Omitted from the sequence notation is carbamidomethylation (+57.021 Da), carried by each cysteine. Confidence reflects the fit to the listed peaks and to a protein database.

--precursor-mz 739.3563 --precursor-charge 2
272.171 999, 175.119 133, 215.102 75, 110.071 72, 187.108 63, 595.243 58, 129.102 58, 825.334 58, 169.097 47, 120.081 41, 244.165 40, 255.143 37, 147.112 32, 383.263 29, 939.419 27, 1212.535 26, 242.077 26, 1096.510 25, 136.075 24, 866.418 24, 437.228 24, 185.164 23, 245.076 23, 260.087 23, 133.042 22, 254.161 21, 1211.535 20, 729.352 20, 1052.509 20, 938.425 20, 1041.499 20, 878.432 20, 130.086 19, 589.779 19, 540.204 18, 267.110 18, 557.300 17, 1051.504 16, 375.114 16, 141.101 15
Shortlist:
1. IWHYTGAMLEEK, probability 0.90
Calculated mass: 1476.7071 Da | Precursor mass error: -6.1 ppm | Matched intensity: 56% | Cleavages seen: 4 of 11 | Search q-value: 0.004 | Order not shown by the fragments: I1-W2, T5-E11
Peak assignments:
mz,ion
272.17,a(2)
110.07,immonium H
129.10,y(1)-H2O
147.11,y(1)
136.08,immonium Y
437.23,b(3)
1041.50,y(9)
878.43,y(8)
130.09,y(1)-NH3
589.78,y(10)++

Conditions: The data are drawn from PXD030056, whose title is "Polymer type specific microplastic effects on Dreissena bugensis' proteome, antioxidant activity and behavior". This sample is of Dreissena rostriformis bugensis origin. Recorded for this sample: material: digestive gland. Digestion was done with trypsin. Mass spectrometer: Q Exactive HF-X.